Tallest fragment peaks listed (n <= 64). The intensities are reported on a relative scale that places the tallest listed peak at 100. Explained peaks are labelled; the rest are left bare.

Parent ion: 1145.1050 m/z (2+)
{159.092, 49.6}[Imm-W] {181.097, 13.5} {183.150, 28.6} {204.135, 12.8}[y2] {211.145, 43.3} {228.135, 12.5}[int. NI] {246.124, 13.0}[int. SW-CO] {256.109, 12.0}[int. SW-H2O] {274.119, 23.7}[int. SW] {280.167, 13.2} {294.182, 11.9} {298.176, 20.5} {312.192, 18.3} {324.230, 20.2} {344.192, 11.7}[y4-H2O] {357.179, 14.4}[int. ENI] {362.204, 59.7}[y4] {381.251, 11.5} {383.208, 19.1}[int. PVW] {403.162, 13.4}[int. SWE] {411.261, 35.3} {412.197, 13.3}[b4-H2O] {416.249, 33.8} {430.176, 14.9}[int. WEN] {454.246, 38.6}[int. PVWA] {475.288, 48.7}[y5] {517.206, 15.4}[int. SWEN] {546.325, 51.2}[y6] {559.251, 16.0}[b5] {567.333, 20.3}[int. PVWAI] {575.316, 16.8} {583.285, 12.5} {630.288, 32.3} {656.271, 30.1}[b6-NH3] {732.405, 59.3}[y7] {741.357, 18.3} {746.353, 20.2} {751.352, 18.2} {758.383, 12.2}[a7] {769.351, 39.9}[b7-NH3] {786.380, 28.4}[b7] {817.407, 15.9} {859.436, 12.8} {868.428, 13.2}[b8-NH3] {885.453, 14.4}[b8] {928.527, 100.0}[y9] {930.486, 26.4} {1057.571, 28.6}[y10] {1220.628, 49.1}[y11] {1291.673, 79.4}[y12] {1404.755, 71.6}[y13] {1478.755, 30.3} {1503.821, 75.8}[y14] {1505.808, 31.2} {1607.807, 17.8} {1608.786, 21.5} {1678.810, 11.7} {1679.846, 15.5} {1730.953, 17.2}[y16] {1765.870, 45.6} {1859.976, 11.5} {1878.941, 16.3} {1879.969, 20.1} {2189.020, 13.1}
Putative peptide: GVSWENIVIAYEPVWAIGTGK, 99%
Monoisotopic mass: 2288.1841 Da; Cleavages seen: 12 of 20; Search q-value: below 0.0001; Measured neutral mass: 2288.195 Da; Residues whose order the peaks leave open: G1-E5, N6-I7, P13-V14, G18-T19, G20-K21
Probably co-isolated: IPTVISAEGQFSLELEGTELR (2+, m/z 1145.10): b2 = 211.145, b3 = 312.192, b4 = 411.261, y5 = 575.316, y13 = 1478.755, y16 = 1765.870, y17 = 1878.941

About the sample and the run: enzyme=trypsin. Fragmentation: HCD.